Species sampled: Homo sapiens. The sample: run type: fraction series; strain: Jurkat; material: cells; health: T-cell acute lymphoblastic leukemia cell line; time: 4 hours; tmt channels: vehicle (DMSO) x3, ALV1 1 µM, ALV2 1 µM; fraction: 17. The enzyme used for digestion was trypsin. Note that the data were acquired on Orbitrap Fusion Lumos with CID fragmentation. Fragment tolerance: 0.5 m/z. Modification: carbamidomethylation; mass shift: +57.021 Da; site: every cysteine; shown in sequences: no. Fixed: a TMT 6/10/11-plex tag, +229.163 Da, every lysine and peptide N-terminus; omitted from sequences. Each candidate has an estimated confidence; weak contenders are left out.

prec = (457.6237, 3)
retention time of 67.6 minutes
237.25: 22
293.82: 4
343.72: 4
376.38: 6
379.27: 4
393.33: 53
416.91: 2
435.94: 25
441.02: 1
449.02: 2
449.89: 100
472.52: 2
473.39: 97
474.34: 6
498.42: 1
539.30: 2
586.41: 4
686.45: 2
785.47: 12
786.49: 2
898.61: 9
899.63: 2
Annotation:
237.25	y2 2+
293.82	y3 2+
343.72	b4 2+
376.38	y1
393.33	b5 2+
449.89	b6 2+
473.39	y2
474.34	y2 M+1
539.30	b3
586.41	y3
686.45	b4
785.47	b5
786.49	b5 M+1
898.61	b6
899.63	b6 M+1
Candidate peptides:
#1 HTAFVIPK (prob. 0.99)
Mods: only the fixed ones | Monoisotopic mass: 1369.8488 Da | Error: +0.4 ppm | Matched intensity: 90% | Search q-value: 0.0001 | Protein: Small ribosomal subunit protein uS9m (MRPS9, P82933) | Protein positions: 51-58 | Order not fixed by the main ion series: H1-A3